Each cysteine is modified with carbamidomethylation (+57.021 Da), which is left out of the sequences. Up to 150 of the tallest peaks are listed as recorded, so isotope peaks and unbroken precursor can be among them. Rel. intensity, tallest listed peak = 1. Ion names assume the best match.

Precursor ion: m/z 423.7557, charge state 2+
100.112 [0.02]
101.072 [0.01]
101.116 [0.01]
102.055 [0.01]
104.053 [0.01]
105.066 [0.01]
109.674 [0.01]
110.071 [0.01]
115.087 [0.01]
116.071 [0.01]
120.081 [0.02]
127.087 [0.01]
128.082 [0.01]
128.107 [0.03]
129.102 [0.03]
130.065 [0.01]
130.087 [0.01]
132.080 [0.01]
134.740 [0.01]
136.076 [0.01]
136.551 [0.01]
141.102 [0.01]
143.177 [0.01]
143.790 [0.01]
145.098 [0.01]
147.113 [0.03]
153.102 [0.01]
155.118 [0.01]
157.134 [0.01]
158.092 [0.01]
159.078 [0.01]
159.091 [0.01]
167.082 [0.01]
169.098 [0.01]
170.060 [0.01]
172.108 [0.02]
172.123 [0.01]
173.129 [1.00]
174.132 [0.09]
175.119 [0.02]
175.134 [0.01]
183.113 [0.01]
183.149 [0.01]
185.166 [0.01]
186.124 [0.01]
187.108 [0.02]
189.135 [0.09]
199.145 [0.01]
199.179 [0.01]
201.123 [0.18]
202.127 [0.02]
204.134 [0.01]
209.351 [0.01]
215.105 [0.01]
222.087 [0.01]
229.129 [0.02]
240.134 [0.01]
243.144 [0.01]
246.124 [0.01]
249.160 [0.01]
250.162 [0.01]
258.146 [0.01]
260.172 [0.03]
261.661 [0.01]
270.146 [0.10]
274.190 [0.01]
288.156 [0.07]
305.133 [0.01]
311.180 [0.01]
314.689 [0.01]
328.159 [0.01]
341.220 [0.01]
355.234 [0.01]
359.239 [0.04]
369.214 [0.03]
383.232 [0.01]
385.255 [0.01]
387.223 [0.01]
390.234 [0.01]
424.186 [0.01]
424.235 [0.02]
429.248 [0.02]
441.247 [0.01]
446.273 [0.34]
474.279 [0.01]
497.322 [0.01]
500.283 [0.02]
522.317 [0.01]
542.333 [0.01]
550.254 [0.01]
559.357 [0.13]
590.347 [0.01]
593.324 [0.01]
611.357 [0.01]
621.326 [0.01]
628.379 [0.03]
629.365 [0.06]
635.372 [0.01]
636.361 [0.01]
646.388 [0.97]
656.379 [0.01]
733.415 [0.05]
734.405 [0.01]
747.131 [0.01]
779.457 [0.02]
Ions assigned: y_1 +R 175.119, y_3 +LA 359.239, y_4 +S 446.273, y_5 +L 559.357, y_6 +S 646.388, b_2 +SL 201.123, b_3 +S 288.156, y_1-NH3 158.092, y_2-NH3 229.129, y_4-NH3 429.248, y_5-NH3 542.333, y_6-H2O 628.379, y_6-NH3 629.365, y_6-H2O^2 314.689, b_2-H2O 183.113, b_3-H2O 270.146, b_4-H2O 383.232, a_2 173.129, a_2+i 174.132, a_2+2i 175.134, b_2+i 202.127
Peptide: SLSLSLAR [0.85] or anything else [0.15]
Mods: none | Formula: C36H67N11O12 | Share of listed intensity explained: 77%

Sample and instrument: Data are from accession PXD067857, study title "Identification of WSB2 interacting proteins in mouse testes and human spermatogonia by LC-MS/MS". Species in the dataset: Homo sapiens and Mus musculus. Recorded for this sample: material: spermatogonia cell line lysate; treatment: anti-WSB2 pull-down. Protein cleavage by trypsin. What were the spectra measured on? Orbitrap Fusion Lumos. Charge deconvolution was applied to those fragments whose charge was readable.